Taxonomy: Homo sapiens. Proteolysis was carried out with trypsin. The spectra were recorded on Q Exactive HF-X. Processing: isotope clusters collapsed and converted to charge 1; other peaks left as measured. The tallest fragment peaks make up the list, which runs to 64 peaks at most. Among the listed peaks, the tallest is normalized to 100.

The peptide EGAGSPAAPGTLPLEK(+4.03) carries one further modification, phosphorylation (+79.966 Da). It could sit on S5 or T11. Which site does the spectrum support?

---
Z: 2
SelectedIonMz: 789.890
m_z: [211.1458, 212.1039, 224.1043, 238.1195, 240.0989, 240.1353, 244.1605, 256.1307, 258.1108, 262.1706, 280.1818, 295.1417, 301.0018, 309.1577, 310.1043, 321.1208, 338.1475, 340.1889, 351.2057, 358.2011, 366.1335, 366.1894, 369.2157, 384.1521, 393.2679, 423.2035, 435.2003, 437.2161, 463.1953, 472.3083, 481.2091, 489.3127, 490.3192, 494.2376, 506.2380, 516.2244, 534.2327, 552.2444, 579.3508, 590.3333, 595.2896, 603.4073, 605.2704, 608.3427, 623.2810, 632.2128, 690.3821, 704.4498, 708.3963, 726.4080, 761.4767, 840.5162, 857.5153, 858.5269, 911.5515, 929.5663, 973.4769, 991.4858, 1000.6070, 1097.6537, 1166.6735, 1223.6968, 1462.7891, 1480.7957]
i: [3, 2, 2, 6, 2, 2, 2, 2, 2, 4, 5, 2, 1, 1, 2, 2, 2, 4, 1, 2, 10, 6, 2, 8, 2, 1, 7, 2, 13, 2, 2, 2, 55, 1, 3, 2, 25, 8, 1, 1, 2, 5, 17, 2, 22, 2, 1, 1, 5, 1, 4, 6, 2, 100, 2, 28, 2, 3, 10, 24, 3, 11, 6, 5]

The fragment evidence, y8 at 858.5269, y9 at 929.5663 and y11 at 1097.6537, agrees with S5 but not with T11. Result: site S5, EGAGS(+79.97)PAAPGTLPLEK(+4.03).

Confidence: 99%
Labelled peaks: 280.1818 -> y2 | 393.2679 -> y3 | 490.3192 -> y4 | 603.4073 -> y5 | 704.4498 -> y6 | 761.4767 -> y7 | 858.5269 -> y8 | 929.5663 -> y9 | 1000.6070 -> y10 | 1097.6537 -> y11 | 258.1108 -> b3 | 262.1706 -> y2-H2O | 472.3083 -> y4-H2O | 840.5162 -> y8-H2O | 911.5515 -> y9-H2O | 1166.6735 -> y12-H3PO4 | 1223.6968 -> y13-H3PO4 | 240.0989 -> b3-H2O | 384.1521 -> b5-H3PO4 | 481.2091 -> b6-H3PO4 | 552.2444 -> b7-H3PO4 | 632.2128 -> b7-H2O | 623.2810 -> b8-H3PO4 | 991.4858 -> b12-H3PO4 | 211.1458 -> int LP | 238.1195 -> int PGT-H2O | 240.1353 -> int PAA | 256.1307 -> int PGT | 340.1889 -> int PLE | 369.2157 -> int PGTL | 579.3508 -> int PGTLPL